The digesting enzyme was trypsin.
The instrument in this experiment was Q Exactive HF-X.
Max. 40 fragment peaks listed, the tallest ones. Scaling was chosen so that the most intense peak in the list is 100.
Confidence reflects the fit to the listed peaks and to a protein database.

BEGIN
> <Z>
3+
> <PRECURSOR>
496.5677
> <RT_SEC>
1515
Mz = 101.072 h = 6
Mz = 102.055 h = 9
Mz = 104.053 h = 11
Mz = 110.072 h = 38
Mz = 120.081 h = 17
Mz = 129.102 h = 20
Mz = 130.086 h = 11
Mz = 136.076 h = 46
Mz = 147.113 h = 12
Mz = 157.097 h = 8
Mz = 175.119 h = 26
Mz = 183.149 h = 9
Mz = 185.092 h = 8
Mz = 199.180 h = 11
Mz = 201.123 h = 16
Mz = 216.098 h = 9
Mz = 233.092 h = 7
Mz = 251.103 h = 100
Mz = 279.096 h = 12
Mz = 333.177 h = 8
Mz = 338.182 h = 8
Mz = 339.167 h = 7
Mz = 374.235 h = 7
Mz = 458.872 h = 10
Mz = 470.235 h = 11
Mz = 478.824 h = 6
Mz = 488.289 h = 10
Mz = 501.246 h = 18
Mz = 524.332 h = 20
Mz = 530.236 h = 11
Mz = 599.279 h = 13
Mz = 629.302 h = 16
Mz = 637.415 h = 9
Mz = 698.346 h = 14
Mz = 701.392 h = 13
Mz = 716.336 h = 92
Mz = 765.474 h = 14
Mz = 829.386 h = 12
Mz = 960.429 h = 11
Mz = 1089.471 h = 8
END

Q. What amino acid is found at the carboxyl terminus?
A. K, that is, lysine.

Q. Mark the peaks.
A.
102.055	E immonium
104.053	M immonium
110.072	H immonium
129.102	y1-H2O
130.086	y1-NH3
147.113	y1
183.149	a2
333.177	y3
458.872	y12+++
470.235	y4
599.279	y5
698.346	y6
829.386	y7
960.429	y8
1089.471	y9

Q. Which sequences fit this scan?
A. LPSTEMMVEHGEK
Conf.: near certain
Alternative assignments: none found